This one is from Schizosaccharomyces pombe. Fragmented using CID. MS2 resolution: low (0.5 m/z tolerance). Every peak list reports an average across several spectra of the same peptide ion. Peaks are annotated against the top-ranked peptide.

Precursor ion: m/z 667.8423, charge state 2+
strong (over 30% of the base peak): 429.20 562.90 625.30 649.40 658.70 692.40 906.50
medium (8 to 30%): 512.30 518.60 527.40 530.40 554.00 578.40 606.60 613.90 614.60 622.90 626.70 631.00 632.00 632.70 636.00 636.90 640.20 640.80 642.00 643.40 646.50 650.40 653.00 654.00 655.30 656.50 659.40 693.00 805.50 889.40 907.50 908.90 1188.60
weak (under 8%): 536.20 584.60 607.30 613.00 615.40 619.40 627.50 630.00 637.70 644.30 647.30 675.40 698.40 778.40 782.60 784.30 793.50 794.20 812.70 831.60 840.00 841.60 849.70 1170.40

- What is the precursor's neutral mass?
  Result 1333.670 Da; calc: (m/z − 1.00728) × 2.

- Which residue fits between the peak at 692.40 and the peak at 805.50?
  Difference 113.10, in line with leucine or isoleucine (L/I) (residue mass 113.08).

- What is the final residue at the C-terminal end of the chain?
  Residue: lysine (K).

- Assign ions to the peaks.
  y5: 578.40
y6: 692.40
y7: 805.50
y8: 906.50
y9++: 527.40
y10++: 562.90
b4: 429.20
b5: 530.40
b6: 643.40
b11: 1188.60
y6-NH3: 675.40
b5-H2O: 512.30
b6-H2O: 625.30
precursor-H2O++: 658.70
b6 isotope: 644.30
y8 isotope: 907.50

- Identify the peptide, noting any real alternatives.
  E[Glu->pyro-Glu]VAFTINGM[Oxidation]NLK
Est. probability: 99%
Lower-ranked matches: nothing close

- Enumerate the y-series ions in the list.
  y5, y6, y7, y8, y9 and y10.

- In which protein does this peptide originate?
  Large ribosomal subunit protein uL22B (rpl1702, O59794), residues 31 to 42.

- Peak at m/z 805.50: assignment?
  m/z 805.50 is y7: the last 7 residues (INGMNLK), charge 1+.